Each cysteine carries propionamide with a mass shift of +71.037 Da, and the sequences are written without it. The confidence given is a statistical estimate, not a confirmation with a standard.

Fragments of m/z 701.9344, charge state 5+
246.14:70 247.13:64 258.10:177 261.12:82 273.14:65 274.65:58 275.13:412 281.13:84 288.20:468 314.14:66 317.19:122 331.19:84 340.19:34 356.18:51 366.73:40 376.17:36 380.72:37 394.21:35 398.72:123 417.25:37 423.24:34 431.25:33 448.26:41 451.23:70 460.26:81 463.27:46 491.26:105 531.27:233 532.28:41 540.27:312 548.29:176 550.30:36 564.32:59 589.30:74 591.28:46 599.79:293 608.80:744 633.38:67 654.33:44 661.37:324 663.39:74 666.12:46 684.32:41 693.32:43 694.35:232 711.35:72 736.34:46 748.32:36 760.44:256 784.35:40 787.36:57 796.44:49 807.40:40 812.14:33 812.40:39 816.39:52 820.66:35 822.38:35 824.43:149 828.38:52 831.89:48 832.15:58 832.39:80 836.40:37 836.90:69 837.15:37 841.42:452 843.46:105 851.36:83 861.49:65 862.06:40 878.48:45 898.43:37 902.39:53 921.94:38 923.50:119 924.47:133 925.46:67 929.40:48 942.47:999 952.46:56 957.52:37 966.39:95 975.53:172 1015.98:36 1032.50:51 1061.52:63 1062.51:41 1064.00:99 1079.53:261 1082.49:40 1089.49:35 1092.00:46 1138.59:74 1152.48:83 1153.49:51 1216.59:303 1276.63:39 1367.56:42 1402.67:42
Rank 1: YPIEHGIITNW[Dioxidation]DDM[Oxidation]EKIWHHTFYNELR
Assignment confidence: unlikely
Ion assignments: 247.13 = internal-HH-28, 261.12 = b2, 275.13 = internal-HH, 288.20 = y2, 340.19 = internal-PIE, 376.17 = internal-HHT, 417.25 = y3, 531.27 = y8-18^2+, 540.27 = y8^2+, 599.79 = y9-18^2+, 608.80 = y9^2+, 693.32 = y10-17^2+, 694.35 = y5, 841.42 = y6, 923.50 = b8, 942.47 = y7, 1061.52 = y8-18, 1062.51 = y8-17, 1079.53 = y8, 1138.59 = b10, 1216.59 = y9, 1402.67 = y10

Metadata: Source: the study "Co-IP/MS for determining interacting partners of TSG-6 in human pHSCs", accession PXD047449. The sample was obtained from Homo sapiens. Sample conditions: material: primary hepatic stellate cells; treatment: recombinant His-tagged TSG-6; time: 2 h; extract: anti-His tag co-immunoprecipitation. The digest was prepared with trypsin. The peptide ions were fragmented by HCD; the mass spectrometer was Orbitrap Fusion.